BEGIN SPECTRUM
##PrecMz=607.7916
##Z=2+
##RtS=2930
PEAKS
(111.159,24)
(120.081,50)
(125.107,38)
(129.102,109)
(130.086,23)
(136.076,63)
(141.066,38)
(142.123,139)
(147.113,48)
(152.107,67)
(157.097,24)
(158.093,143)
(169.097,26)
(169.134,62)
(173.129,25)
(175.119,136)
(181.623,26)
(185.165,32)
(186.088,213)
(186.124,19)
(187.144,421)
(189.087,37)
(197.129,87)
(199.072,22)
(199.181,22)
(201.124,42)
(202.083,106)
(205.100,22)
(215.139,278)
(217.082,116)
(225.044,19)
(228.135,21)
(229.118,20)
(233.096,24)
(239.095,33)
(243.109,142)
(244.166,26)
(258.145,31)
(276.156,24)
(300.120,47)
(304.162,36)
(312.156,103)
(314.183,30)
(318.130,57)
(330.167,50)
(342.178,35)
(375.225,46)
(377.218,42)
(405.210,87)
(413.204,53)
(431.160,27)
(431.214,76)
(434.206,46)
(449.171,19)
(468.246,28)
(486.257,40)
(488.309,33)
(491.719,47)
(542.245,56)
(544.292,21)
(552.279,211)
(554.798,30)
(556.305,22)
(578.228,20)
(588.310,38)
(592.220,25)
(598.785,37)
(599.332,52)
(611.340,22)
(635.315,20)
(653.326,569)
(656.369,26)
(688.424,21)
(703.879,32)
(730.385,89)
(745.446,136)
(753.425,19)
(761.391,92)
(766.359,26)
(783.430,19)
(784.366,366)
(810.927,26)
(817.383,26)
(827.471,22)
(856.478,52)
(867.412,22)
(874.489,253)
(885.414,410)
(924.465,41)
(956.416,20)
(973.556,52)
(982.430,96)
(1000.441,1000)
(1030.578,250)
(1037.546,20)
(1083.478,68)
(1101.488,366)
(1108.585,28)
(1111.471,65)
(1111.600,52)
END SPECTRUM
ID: LTDTMTFTER (firm)
Modified residues: none
Chemical formula: C51H83N13O19S
Share of listed intensity explained: 61%
Backbone bonds with an ion: 9 of 9
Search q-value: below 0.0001
Measured neutral mass: 1213.569 Da
Matched peaks: 175.119 (y1), 304.162 (y2), 405.210 (y3), 552.279 (y4), 653.326 (y5), 784.366 (y6), 885.414 (y7), 1000.441 (y8), 1101.488 (y9), 215.139 (b2), 330.167 (b3), 431.214 (b4), 158.093 (y1-NH3), 635.315 (y5-H2O), 766.359 (y6-H2O), 867.412 (y7-H2O), 434.206 (y7-H2O²⁺), 982.430 (y8-H2O), 491.719 (y8-H2O²⁺), 1083.478 (y9-H2O), 542.245 (y9-H2O²⁺), 197.129 (b2-H2O), 312.156 (b3-H2O), 413.204 (b4-H2O), 187.144 (a2), 598.785 (precursor-H2O²⁺), 189.087 (TD-CO internal), 199.072 (TD-H2O internal), 205.100 (TM-CO internal), 217.082 (TD internal), 233.096 (TM internal), 300.120 (TDT-H2O internal), 318.130 (TDT internal), 449.171 (TDTM internal), 120.081 (imm F)
Probably co-isolated: NAGVEGSLIVEK, 2+, precursor 608.33. Ions: 147.113 (y1), 186.088 (b2), 243.109 (b3), 276.156 (y2), 342.178 (b4), 375.225 (y3), 488.309 (y4), 688.424 (y6), 745.446 (y7), 874.489 (y8), 973.556 (y9), 1030.578 (y10)

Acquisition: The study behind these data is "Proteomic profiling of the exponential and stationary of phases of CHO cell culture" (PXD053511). The sample derives from Cricetulus griseus. Recorded for this sample: strain: CHO-K1GS (non-antibody producing); material: cell pellet; medium: CD FortiCHO with 4 mM L-glutamine; treatment: cycloheximide before harvest; dose: 100 µg/ml for 5 min; time: 96 h (exponential phase). The sample was digested using trypsin. The spectra come from Orbitrap Eclipse, and fragmentation was by HCD.